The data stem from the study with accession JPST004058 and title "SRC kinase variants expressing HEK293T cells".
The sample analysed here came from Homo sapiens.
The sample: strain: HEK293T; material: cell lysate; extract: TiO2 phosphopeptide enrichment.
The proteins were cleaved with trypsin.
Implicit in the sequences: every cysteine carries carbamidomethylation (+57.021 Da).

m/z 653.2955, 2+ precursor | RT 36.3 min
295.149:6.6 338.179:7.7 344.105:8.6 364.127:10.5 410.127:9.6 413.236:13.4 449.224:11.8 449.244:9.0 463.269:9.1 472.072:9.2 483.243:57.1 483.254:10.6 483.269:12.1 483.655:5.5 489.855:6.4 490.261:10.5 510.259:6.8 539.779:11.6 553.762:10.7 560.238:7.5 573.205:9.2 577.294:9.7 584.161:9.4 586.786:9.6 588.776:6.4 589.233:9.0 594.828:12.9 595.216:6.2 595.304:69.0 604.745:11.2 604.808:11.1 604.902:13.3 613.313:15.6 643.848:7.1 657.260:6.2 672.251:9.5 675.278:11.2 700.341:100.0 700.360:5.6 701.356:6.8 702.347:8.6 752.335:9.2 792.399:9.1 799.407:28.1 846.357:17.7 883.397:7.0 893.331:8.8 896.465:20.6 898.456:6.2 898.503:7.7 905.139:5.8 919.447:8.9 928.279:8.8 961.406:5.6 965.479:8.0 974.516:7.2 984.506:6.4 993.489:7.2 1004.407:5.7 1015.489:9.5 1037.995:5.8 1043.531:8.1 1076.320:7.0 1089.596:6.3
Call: ELS[Phospho]PVSFQYR, 99%
Mods: phosphorylation on S3; Theoretical neutral mass: 1304.5802 Da; Mass error: -2.9 ppm; Share of listed intensity explained: 45%; Bonds covered: 6 of 9; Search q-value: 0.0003; Protein match: RWD domain-containing protein 4 (RWDD4, Q6NW29); Location: 26-35; Protein's organism: Homo sapiens
Peak identities:
338.179	y2 +YR
613.313	y4 +FQ
700.341	y5 +S
799.407	y6 +V
896.465	y7 +P
588.776	y9²⁺ +LS[Phospho]
410.127	b3 +ELS[Phospho]
965.479	y8-H3PO4
483.243	y8-H3PO4²⁺
539.779	y9-H3PO4²⁺
595.304	b6-H3PO4
675.278	b6-H2O
364.127	internal-S[Phospho]PV